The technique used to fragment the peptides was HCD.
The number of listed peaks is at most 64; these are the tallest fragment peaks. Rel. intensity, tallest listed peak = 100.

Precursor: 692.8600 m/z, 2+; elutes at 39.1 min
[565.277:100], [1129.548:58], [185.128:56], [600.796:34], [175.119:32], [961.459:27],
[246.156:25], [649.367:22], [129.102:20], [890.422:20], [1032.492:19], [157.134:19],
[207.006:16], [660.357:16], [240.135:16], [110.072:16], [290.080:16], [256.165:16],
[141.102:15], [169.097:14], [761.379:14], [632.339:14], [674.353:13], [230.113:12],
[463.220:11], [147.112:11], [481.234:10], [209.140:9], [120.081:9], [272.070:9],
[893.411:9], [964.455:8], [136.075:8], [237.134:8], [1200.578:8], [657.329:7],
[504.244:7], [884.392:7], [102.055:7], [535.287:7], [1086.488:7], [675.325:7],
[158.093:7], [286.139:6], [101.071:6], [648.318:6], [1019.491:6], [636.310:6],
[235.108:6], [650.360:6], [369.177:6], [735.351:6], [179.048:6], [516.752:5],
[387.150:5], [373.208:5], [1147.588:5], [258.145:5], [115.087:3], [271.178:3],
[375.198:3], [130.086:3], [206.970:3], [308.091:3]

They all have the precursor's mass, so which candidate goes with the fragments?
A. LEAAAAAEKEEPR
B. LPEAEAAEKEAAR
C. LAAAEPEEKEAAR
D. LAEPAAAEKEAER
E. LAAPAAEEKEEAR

E fits best.

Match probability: 0.99
Peak assignments: y_1 175.119; y_2 246.156; y_3 375.198; y_4 504.244; y_5 632.339; y_6 761.379; y_7 890.422; y_8 961.459; y_8²⁺ 481.234; y_9 1032.492; y_9²⁺ 516.752; y_10 1129.548; y_10²⁺ 565.277; y_11 1200.578; y_11²⁺ 600.796; y_12²⁺ 636.310; b_2 185.128; b_3 256.165; y_1-NH3 158.093; a_2 157.134; internal AP-CO 141.102; internal AP 169.097; internal AAP 240.135; internal EK 258.145; internal PAAE 369.177; immonium E 102.055